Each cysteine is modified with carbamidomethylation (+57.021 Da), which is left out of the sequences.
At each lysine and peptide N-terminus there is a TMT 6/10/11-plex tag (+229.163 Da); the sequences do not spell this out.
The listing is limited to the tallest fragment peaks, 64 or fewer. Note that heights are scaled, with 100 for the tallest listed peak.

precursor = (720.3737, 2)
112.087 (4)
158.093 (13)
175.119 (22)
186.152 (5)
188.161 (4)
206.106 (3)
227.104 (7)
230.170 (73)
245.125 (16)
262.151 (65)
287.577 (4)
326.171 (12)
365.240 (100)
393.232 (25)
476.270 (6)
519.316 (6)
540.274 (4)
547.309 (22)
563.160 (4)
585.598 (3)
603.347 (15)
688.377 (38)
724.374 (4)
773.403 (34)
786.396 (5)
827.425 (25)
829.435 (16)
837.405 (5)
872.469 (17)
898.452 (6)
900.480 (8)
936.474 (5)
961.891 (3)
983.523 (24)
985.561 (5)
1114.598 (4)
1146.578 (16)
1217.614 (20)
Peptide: YM[Oxidation]APEVLESR - 0.99
Chemical formula: C60[13C]4H103N14[15N]O20S
Theoretical neutral mass: 1438.7329 Da
Bond coverage: 7 of 9
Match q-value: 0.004
Source protein: TGF-beta receptor type-2 (TGFBR2, P37173)
Residues: 424-433
Taxon: Homo sapiens
Measured neutral mass: 1438.733 Da
Fragment ions:
m/z 112.087: R-17 immonium
m/z 158.093: y1-17
m/z 175.119: y1
m/z 227.104: internal PE
m/z 230.170: whole tag
m/z 245.125: y2-17
m/z 262.151: y2
m/z 326.171: internal PEV
m/z 365.240: a1
m/z 393.232: b1
m/z 476.270: b2-64
m/z 540.274: b2
m/z 547.309: b3-64
m/z 603.347: y5
m/z 688.377: prec-64^2
m/z 773.403: b5-64
m/z 829.435: y7
m/z 837.405: b5
m/z 872.469: b6-64
m/z 900.480: y8
m/z 936.474: b6
m/z 983.523: y9-64
m/z 985.561: b7-64
m/z 1114.598: b8-64

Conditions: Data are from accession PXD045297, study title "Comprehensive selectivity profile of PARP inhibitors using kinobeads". Species sampled: Homo sapiens. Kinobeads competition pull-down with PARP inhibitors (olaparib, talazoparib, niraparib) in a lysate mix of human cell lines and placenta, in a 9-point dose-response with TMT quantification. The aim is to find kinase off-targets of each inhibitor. Sample details: material: lysate mix of HEK293, K-562, HepG2 cells and placenta; method: kinobeads pull-down, TMT labelled. Digestion of the proteins employed trypsin.